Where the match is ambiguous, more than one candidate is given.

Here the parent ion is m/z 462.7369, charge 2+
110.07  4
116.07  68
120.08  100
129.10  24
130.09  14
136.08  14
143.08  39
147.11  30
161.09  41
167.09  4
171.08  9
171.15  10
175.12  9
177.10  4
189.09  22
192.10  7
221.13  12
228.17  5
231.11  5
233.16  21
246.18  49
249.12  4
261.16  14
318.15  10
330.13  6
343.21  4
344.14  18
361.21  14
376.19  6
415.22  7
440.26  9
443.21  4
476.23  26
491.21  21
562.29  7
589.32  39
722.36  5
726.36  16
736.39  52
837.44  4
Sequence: STFLDDVK - very strong, 99%
Theoretical neutral mass: 923.4600 Da
Mass error: -0.8 ppm
Matched intensity: 73%
Cleavages seen: 7 of 7
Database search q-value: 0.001
Measured neutral mass: 923.459 Da
Assignments:
110.07  4 (unknown)
116.07  68 (unknown)
120.08  100 (imm F)
129.10  24 (y1-H2O)
130.09  14 (y1-NH3)
136.08  14 (unknown)
143.08  39 (unknown)
147.11  30 (y1)
161.09  41 (a2)
167.09  4 (unknown)
171.08  9 (b2-H2O)
171.15  10 (unknown)
175.12  9 (unknown)
177.10  4 (unknown)
189.09  22 (b2)
192.10  7 (unknown)
221.13  12 (int. TF-CO)
228.17  5 (y2-H2O)
231.11  5 (int. TF-H2O)
233.16  21 (int. FL-CO)
246.18  49 (y2)
249.12  4 (int. TF)
261.16  14 (int. FL)
318.15  10 (b3-H2O)
330.13  6 (int. DDV)
343.21  4 (unknown)
344.14  18 (int. LDD)
361.21  14 (y3)
376.19  6 (int. FLD)
415.22  7 (unknown)
440.26  9 (unknown)
443.21  4 (int. LDDV)
476.23  26 (y4)
491.21  21 (int. FLDD)
562.29  7 (unknown)
589.32  39 (y5)
722.36  5 (unknown)
726.36  16 (unknown)
736.39  52 (y6)
837.44  4 (y7)

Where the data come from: Conditions of this sample: organism: Mus musculus infected with Toxoplasma gondii; material: serum; treatment: infection with T. gondii RH tachyzoites; time: 60 h post-infection; extract: immunoprecipitation with anti-ESA mouse serum, SDS-PAGE. Digest: trypsin. The peptides were measured on Q Exactive HF.